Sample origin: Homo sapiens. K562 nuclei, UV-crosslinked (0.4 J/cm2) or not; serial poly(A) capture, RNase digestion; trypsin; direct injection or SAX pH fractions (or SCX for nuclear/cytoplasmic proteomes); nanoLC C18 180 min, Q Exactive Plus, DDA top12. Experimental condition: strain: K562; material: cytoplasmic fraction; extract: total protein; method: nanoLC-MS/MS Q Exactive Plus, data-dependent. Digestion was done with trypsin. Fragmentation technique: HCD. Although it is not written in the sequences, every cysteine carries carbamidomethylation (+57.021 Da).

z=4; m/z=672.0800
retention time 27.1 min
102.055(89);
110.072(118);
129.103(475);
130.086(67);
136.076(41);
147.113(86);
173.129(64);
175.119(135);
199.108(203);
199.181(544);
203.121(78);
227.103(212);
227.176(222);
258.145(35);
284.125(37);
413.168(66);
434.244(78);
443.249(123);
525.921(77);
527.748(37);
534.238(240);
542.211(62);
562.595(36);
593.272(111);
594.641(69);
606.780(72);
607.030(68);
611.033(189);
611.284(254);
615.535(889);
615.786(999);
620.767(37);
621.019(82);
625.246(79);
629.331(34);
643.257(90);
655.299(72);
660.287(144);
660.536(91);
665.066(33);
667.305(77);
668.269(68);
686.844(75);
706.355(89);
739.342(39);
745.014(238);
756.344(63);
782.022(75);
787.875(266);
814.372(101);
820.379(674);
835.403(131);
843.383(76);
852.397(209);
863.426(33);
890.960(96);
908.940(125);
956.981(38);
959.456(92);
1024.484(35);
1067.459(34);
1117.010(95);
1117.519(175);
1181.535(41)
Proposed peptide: LLPEGEETLESDDEKDEHTSKKR [very high, 99%]
Backbone bonds with an ion: 11 of 22
Protein: UPF0690 protein C1orf52 (C1orf52, Q8N6N3)
Neutral mass: 2684.291 Da
Assignments: 102.055 [immonium E], 110.072 [immonium H], 175.119 [y1], 199.181 [a2], 227.176 [b2], 284.125 [int. PEG], 413.168 [int. PEGE], 434.244 [y7-18^2], 443.249 [y7^2], 542.211 [int. PEGEE], 615.535 [y21^4], 615.786 [y21^4 M+1], 629.331 [y10^2], 643.257 [int. PEGEET], 686.844 [y11^2], 745.014 [y19^3], 787.875 [y13^2], 820.379 [y21^3], 852.397 [y14^2], 908.940 [y15^2], 959.456 [y16^2], 1117.010 [y19^2], 1117.519 [y19^2 M+1], 1181.535 [y20^2]